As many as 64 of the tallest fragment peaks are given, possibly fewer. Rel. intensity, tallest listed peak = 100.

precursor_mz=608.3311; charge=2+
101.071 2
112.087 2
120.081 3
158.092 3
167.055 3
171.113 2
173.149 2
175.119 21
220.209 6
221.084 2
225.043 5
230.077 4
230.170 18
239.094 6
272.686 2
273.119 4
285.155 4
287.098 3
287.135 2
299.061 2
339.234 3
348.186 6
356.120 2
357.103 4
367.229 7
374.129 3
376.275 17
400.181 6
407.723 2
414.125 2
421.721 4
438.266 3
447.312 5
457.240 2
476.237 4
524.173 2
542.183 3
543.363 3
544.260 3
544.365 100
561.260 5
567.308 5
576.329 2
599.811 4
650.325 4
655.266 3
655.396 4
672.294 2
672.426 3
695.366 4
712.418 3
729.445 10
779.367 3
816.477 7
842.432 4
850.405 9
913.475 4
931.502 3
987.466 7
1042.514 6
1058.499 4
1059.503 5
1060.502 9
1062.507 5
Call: IGNDSGQPAK(tmt), very strong
Theoretical neutral mass: 1214.6458 Da
Explained intensity: 52%
Bond coverage: 8 of 9
Order not shown by the fragments: I1-G2
What each peak is:
* 544.37 = y3
* 230.17 = whole tag
* 376.28 = y1
* 729.45 = y5
* 816.48 = y6
* 400.18 = b4
* 447.31 = y2
* 655.40 = y4-NH3
* 599.81 = p-NH3(2+)
* 230.08 = internal ND
* 273.12 = internal SGQ
* 285.16 = b3
* 374.13 = internal GNDS
* 931.50 = y7
* 655.27 = b7-NH3
* 712.42 = y5-NH3
* 287.10 = internal GND
* 672.43 = y4
* 171.11 = b2
* 672.29 = b7
* 101.07 = imm Q

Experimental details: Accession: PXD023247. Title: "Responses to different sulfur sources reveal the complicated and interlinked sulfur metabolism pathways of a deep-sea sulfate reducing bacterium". The biological source of the sample is Oceanidesulfovibrio marinus. The sample: run type: fraction series; strain: CS1; material: cells. Protease: trypsin. Run on Q Exactive Plus, fragmented with HCD.